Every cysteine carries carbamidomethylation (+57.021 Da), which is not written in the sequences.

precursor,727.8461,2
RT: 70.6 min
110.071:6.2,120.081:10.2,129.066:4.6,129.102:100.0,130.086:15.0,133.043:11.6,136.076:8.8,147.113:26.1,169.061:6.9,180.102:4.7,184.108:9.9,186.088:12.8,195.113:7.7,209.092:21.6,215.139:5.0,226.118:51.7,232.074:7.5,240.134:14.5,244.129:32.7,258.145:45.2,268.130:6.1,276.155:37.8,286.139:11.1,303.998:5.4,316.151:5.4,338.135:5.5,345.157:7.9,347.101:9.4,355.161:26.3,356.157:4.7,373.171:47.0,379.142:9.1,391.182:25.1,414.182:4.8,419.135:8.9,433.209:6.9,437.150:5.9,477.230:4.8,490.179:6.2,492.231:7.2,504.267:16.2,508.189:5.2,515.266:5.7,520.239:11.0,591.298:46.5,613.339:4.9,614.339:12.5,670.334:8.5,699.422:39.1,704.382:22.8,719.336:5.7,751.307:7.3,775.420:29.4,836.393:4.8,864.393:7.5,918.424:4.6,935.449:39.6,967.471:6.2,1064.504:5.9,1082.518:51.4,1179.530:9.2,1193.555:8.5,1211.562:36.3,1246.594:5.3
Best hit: DKEFCALSLDEK [high, 99%]
Elemental formula: C62H99N15O23S | Mass error: +1.2 ppm | Share of listed intensity explained: 77% | Bond coverage: 11 of 11 | Protein's organism: Helicobacter cinaedi
Annotated peaks:
- 120.08: Imm-F
- 129.10: y1-H2O
- 130.09: y1-NH3
- 133.04: Imm-C(cam)
- 147.11: y1
- 226.12: b2-H2O
- 232.07: CA internal
- 244.13: b2
- 258.15: y2-H2O
- 276.16: y2
- 316.15: SLD internal
- 345.16: CAL internal
- 355.16: b3-H2O
- 373.17: b3
- 379.14: FCA internal
- 391.18: y3
- 419.14: EFC-H2O internal
- 437.15: EFC internal
- 492.23: FCAL internal
- 504.27: y4
- 508.19: EFCA internal
- 520.24: b4
- 591.30: y5
- 670.33: y11^2
- 704.38: y6
- 719.34: p-NH3^2
- 751.31: b6
- 775.42: y7
- 836.39: a7
- 864.39: b7
- 918.42: y8-NH3
- 935.45: y8
- 1064.50: b9
- 1082.52: y9
- 1179.53: b10
- 1193.56: y10-H2O
- 1211.56: y10

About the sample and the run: The sample was obtained from Helicobacter cinaedi CCUG 18818 = ATCC BAA-847. Protease: trypsin. Spectrometer: Q Exactive HF.